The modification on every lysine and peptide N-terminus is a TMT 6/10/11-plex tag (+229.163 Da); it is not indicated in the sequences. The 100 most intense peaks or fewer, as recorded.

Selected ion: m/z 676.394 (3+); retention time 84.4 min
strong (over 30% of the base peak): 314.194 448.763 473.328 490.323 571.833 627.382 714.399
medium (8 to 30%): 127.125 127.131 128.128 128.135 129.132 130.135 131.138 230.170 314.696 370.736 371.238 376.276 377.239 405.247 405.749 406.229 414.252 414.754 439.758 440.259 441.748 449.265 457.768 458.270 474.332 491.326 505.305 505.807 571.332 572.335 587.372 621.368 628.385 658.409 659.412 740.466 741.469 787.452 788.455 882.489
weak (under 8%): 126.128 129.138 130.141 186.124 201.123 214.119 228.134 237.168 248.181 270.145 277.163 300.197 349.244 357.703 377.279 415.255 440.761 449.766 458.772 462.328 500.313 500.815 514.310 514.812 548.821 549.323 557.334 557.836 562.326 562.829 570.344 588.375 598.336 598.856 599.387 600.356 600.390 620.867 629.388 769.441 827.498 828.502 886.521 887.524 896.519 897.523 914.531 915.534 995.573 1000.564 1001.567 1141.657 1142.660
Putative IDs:
* FIHLSSLNVEANPK: 99%
Calculated monoisotopic mass: 2026.1617 Da; Intensity explained: 83%; Bonds covered: 13 of 13; Observed mass: 2026.160 Da
Fragment assignments: tag reporter at 126.128, tag reporter at 127.125, tag reporter at 127.131, tag reporter at 128.128, tag reporter at 128.135, tag reporter at 129.132, tag reporter at 129.138, tag reporter at 130.135, tag reporter at 130.141, tag reporter at 131.138, int NV-CO at 186.124, int LS at 201.123, int NV at 214.119, int LN at 228.134, whole tag at 230.170, y2++ at 237.168, b3++ at 314.194, b3++ iso1 at 314.696, a1 at 349.244, b4++ at 370.736, b4++ iso1 at 371.238, y1 at 376.276, b1 at 377.239, y1 iso1 at 377.279, b5-H2O++ at 405.247, b5-H2O++ iso1 at 405.749, b5++ at 414.252, b5++ iso1 at 414.754, b5++ iso2 at 415.255, b6-H2O++ at 448.763, b6-H2O++ iso1 at 449.265, b6-H2O++ iso2 at 449.766, b6++ at 457.768, b6++ iso1 at 458.270, b6++ iso2 at 458.772, a2 at 462.328, y2 at 473.328, y2 iso1 at 474.332, b2 at 490.323, b2 iso1 at 491.326, b7-H2O++ at 505.305, b7-H2O++ iso1 at 505.807, b7++ at 514.310, b7++ iso1 at 514.812, b8-H2O++ at 562.326, b8-H2O++ iso1 at 562.829, y3-NH3 at 570.344, b8++ at 571.332, b8++ iso1 at 571.833, b8++ iso2 at 572.335, y3 at 587.372, y3 iso1 at 588.375, a3 at 599.387, a3 iso1 at 600.390, b9++ at 620.867, b9++ iso1 at 621.368, b3 at 627.382, b3 iso1 at 628.385, b3 iso2 at 629.388, y4 at 658.409, y4 iso1 at 659.412, b4 at 740.466, b4 iso1 at 741.469, y5 at 787.452, y5 iso1 at 788.455, b5 at 827.498, b5 iso1 at 828.502, y6 at 886.521, y6 iso1 at 887.524, b6-H2O at 896.519, b6-H2O iso1 at 897.523, b6 at 914.531, b6 iso1 at 915.534, y7 at 1000.564, y7 iso1 at 1001.567, b8 at 1141.657, b8 iso1 at 1142.660

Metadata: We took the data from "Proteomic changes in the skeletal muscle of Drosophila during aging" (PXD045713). Sample species: Drosophila melanogaster. Conditions of this sample: run type: fraction series; strain: w1118; material: thorax (skeletal muscle), male; mixed conditions: age 1 week and 8 weeks; fraction: 13. Proteolysis was carried out with trypsin. Spectra from Orbitrap Fusion, fragmentation method HCD.